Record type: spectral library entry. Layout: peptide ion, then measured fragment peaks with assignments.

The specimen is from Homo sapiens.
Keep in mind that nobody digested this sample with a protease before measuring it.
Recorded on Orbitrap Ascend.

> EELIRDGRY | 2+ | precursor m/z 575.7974
136.076 2 Y immonium
232.141 1
253.085 1
395.204 4 y3
649.305 2 y5-NH3
756.389 6 b6
762.390 1 y6-NH3
875.473 1 y7-NH3
892.500 3 y7
969.510 3 b8
987.522 17
1021.544 3 y8
1132.575 8
1150.585 100 parent
Match probability: 99%